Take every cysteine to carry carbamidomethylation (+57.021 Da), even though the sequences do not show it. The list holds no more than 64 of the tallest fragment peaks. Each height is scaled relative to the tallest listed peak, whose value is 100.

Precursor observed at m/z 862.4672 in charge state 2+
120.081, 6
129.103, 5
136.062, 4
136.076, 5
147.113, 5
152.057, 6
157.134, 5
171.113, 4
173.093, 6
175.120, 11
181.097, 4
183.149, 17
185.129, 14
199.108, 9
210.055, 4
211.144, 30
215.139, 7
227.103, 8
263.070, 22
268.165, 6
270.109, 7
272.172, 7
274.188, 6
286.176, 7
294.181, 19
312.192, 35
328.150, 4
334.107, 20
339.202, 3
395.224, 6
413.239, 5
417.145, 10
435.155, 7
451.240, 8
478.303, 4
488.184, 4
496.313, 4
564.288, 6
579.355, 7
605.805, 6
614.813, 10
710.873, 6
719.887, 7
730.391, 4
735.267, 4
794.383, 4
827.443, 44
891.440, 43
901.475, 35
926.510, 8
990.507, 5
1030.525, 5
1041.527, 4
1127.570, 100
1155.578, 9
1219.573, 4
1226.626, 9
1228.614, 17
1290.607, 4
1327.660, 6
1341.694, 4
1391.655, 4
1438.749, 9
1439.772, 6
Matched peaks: y1 175.120; y2 272.172; y9 901.475; y9^2+ 451.240; y10 1030.525; y11 1127.570; y11^2+ 564.288; y12 1228.614; y12^2+ 614.813; y13 1341.694; y14 1438.749; y14^2+ 719.887; b2 185.129; b3 286.176; b5 496.313; y12-H2O^2+ 605.805; y14-H2O^2+ 710.873; b3-H2O 268.165; b5-H2O 478.303; b6-H2O 579.355; a2 157.134; int TPL-H2O 294.181; int TPL 312.192; int TPE 328.150; int TPLT 413.239
Call: LATPLTPEPSSGTVTPR [0.99]
Explained intensity: 48%
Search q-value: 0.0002
Protein match: Phosphorylase b kinase regulatory subunit (CELE_Y67D8A.2, H2L0I6)
Protein positions: 1196-1212
Measured neutral mass: 1722.920 Da
Residues whose order the peaks leave open: L1-A2, P9-T15
Further peaks fit a co-eluting peptide: M[Oxidation]DATANDVPPM[Oxidation]FEVR/2 at m/z 862.89, with b2 263.070; y2 274.188; b3 334.107; b4 435.155; b7 735.267; y6 794.383; y7 891.440; y8 990.507; y10 1219.573; y11 1290.607; y12 1391.655

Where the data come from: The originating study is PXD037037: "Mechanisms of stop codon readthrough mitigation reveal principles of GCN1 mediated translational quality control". Species in the dataset: Caenorhabditis elegans and Homo sapiens. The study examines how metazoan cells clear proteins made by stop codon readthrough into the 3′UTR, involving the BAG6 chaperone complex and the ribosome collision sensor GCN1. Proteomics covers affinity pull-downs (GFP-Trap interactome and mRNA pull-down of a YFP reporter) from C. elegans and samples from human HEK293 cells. The digestion used trypsin. MS instrument: Q Exactive HF | fragmentation: HCD.